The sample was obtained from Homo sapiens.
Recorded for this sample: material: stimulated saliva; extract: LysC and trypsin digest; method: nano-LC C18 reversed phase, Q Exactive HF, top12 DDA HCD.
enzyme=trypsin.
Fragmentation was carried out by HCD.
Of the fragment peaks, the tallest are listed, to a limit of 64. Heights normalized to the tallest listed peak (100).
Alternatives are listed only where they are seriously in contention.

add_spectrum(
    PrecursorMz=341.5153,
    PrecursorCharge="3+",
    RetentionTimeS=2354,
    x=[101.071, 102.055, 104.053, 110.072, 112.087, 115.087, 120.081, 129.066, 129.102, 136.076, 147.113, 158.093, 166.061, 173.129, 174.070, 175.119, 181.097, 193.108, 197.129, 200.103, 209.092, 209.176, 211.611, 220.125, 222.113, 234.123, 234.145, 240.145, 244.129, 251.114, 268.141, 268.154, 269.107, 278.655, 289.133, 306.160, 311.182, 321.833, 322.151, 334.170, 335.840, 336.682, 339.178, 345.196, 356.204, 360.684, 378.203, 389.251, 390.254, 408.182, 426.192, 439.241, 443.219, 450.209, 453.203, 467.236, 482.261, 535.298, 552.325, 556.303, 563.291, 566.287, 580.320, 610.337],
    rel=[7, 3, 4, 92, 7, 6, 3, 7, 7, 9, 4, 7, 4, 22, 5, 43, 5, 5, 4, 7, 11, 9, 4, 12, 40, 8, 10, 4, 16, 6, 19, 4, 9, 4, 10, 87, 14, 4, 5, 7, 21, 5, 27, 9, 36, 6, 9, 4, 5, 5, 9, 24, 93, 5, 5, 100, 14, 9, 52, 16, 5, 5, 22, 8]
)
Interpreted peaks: 175.119 is y(1) +R; 306.160 is y(2) +M; 443.219 is y(3) +H; 222.113 is y(3)^2; 556.303 is y(4) +I; 278.655 is y(4)^2; 378.203 is y(6)^2 +AQ; 268.141 is b(2) +[Gln->pyro-Glu]-QR; 339.178 is b(3) +A; 467.236 is b(4) +Q; 234.123 is b(4)^2; 580.320 is b(5) +I; 158.093 is y(1)-17; 289.133 is y(2)-17; 426.192 is y(3)-17; 334.170 is y(5)-17^2; 251.114 is b(2)-17; 322.151 is b(3)-17; 450.209 is b(4)-17; 563.291 is b(5)-17; 240.145 is a(2); 311.182 is a(3); 439.241 is a(4); 552.325 is a(5); 335.840 is prec-17^3; 200.103 is int AQ; 269.107 is int HM; 356.204 is int RAQ; 101.071 is imm Q; 104.053 is imm M; 110.072 is imm H; 112.087 is imm R-17
Possible peptides:
  [Gln->pyro-Glu]-QRAQIHMR, 99%
PTMs: cyclisation to pyroglutamate on the N-terminus
Molecular formula: C42H71N17O11S
Monoisotopic mass: 1021.5240 Da
Precursor mass error: +0.1 ppm
Explained intensity: 78%
Species: Homo sapiens
Precursor neutral mass: 1021.524 Da
Order not shown by the fragments: Q1-R2